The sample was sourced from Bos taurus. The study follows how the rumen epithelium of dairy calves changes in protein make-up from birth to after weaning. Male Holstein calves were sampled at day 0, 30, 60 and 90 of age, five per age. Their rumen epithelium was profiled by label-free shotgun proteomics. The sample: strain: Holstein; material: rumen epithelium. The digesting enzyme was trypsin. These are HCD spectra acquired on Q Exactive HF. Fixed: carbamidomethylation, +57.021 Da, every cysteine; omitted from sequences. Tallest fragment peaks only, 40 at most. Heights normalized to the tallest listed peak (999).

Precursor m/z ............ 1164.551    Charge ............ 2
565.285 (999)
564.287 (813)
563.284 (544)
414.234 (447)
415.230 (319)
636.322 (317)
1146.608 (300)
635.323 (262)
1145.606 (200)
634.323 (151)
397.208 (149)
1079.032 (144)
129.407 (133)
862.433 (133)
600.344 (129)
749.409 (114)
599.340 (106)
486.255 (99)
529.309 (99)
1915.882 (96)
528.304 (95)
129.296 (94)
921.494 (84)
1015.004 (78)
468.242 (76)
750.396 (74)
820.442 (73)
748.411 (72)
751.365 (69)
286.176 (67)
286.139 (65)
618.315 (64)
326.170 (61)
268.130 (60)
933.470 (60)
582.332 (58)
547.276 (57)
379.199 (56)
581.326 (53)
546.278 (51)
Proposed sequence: YLSSASSGETQGGAVAPMTGTVEK (confidence 60%)
Annotated peaks:
862.433,y8
933.470,y9